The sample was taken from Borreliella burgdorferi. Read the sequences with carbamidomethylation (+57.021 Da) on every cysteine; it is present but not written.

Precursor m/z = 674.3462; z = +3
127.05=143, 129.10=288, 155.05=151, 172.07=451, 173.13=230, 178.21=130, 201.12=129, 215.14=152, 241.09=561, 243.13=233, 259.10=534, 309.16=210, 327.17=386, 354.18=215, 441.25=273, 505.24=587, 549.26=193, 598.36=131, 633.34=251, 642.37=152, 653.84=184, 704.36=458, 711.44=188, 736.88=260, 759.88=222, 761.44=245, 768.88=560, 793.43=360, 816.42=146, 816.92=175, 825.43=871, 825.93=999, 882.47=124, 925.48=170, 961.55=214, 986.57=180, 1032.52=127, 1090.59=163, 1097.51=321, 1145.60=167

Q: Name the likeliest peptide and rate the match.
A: GNSILETSEESIKKPM(+15.99)NK
Estimated confidence: 0.99

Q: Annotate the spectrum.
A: 505.24 [y4] | 633.34 [y5] | 761.44 [y6] | 961.55 [y8] | 1090.59 [y9] | 653.84 [y11^2] | 704.36 [y12^2] | 768.88 [y13^2] | 825.43 [y14^2] | 925.48 [y16^2] | 172.07 [b2] | 259.10 [b3] | 129.10 [y1-18] | 441.25 [y4-64] | 736.88 [y13-64^2] | 759.88 [y13-18^2] | 793.43 [y14-64^2] | 816.42 [y14-18^2] | 816.92 [y14-17^2] | 155.05 [b2-17] | 241.09 [b3-18] | 354.18 [b4-18] | 173.13 [internal-SI-28] | 201.12 [internal-SI] | 215.14 [internal-LE-28] | 243.13 [internal-LE] | 825.93 [y14^2+i]